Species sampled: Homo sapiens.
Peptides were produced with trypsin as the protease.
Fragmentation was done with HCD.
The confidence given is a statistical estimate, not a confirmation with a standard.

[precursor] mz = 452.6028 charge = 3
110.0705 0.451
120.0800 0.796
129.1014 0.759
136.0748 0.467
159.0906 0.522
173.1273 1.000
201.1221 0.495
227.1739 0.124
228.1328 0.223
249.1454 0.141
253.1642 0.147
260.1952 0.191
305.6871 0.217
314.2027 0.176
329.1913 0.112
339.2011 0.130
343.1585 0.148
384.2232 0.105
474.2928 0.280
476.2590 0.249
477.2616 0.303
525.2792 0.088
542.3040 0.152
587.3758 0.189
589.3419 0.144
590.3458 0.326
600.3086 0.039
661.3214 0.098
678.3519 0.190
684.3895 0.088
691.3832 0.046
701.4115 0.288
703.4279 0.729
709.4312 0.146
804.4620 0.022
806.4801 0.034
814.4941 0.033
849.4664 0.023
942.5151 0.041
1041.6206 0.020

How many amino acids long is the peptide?
Length: 11 residues.

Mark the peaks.
y2	260.1952
y4	474.2928
y5	587.3758
y6	701.4115
y7	814.4941
y9	1041.6206
b4	542.3040
y1-H2O	129.1014
y6-NH3	684.3895
b4-NH3	525.2792
imm. W	159.0906

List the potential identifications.
WKNLLNLDVIK
Estimated probability: 0.99